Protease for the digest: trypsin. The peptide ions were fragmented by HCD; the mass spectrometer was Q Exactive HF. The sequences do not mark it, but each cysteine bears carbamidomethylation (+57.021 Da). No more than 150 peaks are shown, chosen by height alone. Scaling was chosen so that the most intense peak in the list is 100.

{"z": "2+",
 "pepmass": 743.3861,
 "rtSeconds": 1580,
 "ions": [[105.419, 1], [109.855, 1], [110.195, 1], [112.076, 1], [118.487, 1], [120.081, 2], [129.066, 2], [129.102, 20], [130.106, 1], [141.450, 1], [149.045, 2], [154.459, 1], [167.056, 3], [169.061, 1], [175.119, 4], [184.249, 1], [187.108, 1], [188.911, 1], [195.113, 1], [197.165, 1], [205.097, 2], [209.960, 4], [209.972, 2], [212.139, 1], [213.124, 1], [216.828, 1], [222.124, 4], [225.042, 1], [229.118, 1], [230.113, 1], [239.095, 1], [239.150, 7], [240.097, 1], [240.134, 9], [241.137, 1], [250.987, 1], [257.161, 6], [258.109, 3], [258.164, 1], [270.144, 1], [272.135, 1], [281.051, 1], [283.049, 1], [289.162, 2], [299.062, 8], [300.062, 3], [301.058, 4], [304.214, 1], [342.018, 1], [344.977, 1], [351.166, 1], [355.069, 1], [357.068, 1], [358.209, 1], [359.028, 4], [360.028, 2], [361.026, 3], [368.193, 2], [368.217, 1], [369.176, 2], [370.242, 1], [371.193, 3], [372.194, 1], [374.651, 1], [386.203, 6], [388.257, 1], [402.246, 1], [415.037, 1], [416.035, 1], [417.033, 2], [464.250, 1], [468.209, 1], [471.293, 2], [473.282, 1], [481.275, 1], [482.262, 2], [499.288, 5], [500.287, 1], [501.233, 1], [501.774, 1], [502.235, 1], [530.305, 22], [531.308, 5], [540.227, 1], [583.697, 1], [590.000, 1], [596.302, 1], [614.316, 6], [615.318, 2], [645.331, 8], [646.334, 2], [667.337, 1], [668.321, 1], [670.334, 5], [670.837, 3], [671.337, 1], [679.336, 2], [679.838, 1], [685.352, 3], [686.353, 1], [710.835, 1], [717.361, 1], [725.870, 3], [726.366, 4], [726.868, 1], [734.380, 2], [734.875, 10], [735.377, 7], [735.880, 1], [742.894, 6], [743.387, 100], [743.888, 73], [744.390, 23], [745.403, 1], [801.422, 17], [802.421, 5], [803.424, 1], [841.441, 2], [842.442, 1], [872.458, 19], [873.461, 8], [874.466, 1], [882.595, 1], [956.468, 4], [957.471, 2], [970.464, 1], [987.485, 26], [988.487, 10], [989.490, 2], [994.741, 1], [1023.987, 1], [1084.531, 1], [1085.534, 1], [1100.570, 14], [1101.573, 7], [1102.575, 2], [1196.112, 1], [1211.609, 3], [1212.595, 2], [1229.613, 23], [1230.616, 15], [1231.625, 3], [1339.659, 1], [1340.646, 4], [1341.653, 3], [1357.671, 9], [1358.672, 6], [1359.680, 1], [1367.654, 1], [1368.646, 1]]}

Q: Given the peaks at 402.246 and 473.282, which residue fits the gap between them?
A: The match is alanine (A): gap 71.036, residue mass 71.037.

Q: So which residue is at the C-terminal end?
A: Residue: arginine (R).

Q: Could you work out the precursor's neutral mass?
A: Mass (neutral) 1484.758 Da, computed as (m/z − 1.00728) × 2.

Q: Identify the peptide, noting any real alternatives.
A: KQEIDAGVDGALNR
Chance of being right: 99%

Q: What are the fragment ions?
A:
m/z 129.066: int(AG)
m/z 175.119: y1
m/z 229.118: int(ID)
m/z 230.113: int(QE-CO)
m/z 239.150: b2-H2O
m/z 240.097: int(QE-H2O)
m/z 240.134: b2-NH3
m/z 241.137: b2-NH3 13C
m/z 257.161: b2
m/z 258.109: int(QE)
m/z 258.164: b2 13C
m/z 272.135: y2-NH3
m/z 289.162: y2
m/z 358.209: a3
m/z 368.193: b3-H2O
m/z 369.176: b3-NH3
m/z 371.193: int(QEI)
m/z 372.194: int(QEI) 13C
m/z 386.203: b3
m/z 402.246: y3
m/z 471.293: a4
m/z 473.282: y4
m/z 481.275: b4-H2O
m/z 482.262: b4-NH3
m/z 499.288: b4
m/z 500.287: b4 13C
m/z 530.305: y5
m/z 531.308: y5 13C
m/z 596.302: b5-H2O
m/z 614.316: b5
m/z 615.318: b5 13C
m/z 645.331: y6
m/z 646.334: y6 13C
m/z 667.337: b6-H2O
m/z 668.321: b6-NH3
m/z 670.334: y13-H2O++
m/z 670.837: y13-H2O++ 13C
m/z 671.337: y13-H2O++ 13C2
m/z 679.336: y13++
m/z 679.838: y13++ 13C
m/z 685.352: b6
m/z 686.353: b6 13C
m/z 734.380: prec-H2O++
m/z 734.875: prec-NH3++
m/z 735.377: prec-NH3++ 13C
m/z 735.880: prec-NH3++ 13C2
m/z 743.387: prec++
m/z 743.888: prec++ 13C
m/z 744.390: prec++ 13C2
m/z 801.422: y8
m/z 802.421: y8 13C
m/z 803.424: y8 13C2
m/z 841.441: b8
m/z 842.442: b8 13C
m/z 872.458: y9
m/z 873.461: y9 13C
m/z 874.466: y9 13C2
m/z 956.468: b9
m/z 957.471: b9 13C
m/z 970.464: y10-NH3
m/z 987.485: y10
m/z 988.487: y10 13C
m/z 989.490: y10 13C2
m/z 1084.531: b11
m/z 1085.534: b11 13C
m/z 1100.570: y11
m/z 1101.573: y11 13C
m/z 1102.575: y11 13C2
m/z 1211.609: y12-H2O
m/z 1212.595: y12-NH3
m/z 1229.613: y12
m/z 1230.616: y12 13C
m/z 1231.625: y12 13C2
m/z 1339.659: y13-H2O
m/z 1340.646: y13-NH3
m/z 1341.653: y13-NH3 13C
m/z 1357.671: y13
m/z 1358.672: y13 13C
m/z 1359.680: y13 13C2

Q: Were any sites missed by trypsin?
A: 1; cleavage was missed after K1.

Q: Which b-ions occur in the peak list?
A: b2, b3, b4, b5, b6, b8, b9 and b11.

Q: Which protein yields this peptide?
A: Ysc84 actin-binding domain-containing protein (H16_A0495, Q0KEC6), residues 40 to 53.

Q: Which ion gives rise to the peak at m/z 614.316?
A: The signal at m/z 614.316 corresponds to b5, namely the first 5 residues (KQEID), charge 1+.